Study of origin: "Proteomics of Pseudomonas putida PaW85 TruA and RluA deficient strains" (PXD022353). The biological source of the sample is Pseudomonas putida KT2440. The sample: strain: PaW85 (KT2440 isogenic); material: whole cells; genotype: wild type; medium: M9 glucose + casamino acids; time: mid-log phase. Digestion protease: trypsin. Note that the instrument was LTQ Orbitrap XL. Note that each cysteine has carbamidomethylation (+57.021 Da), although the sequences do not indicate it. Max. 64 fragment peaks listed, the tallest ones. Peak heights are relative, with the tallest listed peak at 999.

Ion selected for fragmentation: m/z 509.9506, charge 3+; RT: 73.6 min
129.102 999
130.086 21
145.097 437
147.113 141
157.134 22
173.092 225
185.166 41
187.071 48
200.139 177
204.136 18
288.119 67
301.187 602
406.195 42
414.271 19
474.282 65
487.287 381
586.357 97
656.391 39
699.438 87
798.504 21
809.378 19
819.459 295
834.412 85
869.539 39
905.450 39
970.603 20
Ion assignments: 147.113 y1+ | 487.287 y4+ | 586.357 y5+ | 699.438 y6+ | 798.504 y7+ | 869.539 y8+ | 970.603 y9+ | 173.092 b2+ | 288.119 b3+ | 129.102 y1-H2O+ | 130.086 y1-NH3+ | 145.097 a2+
Interpretation: TADAAGATAVIVPKDK
Probability: 75%
Close rivals: TADAAGATAVLVPKDK [25%]
The I/L forms fit the peaks equally well.